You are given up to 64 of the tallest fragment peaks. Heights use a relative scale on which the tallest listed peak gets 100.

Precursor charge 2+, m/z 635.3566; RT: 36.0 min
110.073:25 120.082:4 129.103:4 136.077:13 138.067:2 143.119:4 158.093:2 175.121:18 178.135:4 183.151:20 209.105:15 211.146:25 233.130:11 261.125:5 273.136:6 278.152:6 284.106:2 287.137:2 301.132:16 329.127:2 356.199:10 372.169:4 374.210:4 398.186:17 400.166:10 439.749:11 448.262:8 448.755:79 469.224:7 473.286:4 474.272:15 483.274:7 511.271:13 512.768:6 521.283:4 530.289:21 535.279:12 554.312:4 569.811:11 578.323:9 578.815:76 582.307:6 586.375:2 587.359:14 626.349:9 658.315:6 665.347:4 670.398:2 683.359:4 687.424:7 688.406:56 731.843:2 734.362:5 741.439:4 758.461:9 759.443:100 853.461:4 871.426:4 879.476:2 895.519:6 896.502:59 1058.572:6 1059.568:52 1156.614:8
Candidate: LPYHATLGIQ[Deamidated]R
Est. probability: 0.99
Mods: deamidation on Q10
Molecular formula: C58H92N16O16
Calculated monoisotopic mass: 1268.6877 Da
Mass error: +8.6 ppm
Explained intensity: 86%
Bonds covered: 9 of 10
Protein's organism: Homo sapiens
Neutral mass: 1268.699 Da
Fragment matches:
  110.073 immonium H
  136.077 immonium Y
  158.093 y1-NH3
  175.121 y1
  183.151 a2
  209.105 internal-HA
  211.146 b2
  233.130 internal-PY-CO
  261.125 internal-PY
  273.136 internal-YH-CO
  287.137 y2-NH3
  301.132 internal-YH
  356.199 b3-H2O
  372.169 internal-YHA
  374.210 b3
  398.186 internal-PYH
  439.749 y8-H2O 2+
  448.755 y8 2+
  469.224 internal-PYHA
  474.272 y4
  483.274 a4
  511.271 b4
  521.283 y9-H2O 2+
  530.289 y9 2+
  554.312 a5
  569.811 y10-H2O 2+
  578.815 y10 2+
  582.307 b5
  587.359 y5
  626.349 prec-H2O 2+
  665.347 b6-H2O
  670.398 y6-H2O
  683.359 b6
  688.406 y6
  741.439 y7-H2O
  759.443 y7
  853.461 b8
  879.476 y8-NH3
  896.502 y8
  1059.568 y9
  1156.614 y10

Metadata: The sample was sourced from Homo sapiens. The protease here was trypsin. The data were collected using HCD fragmentation.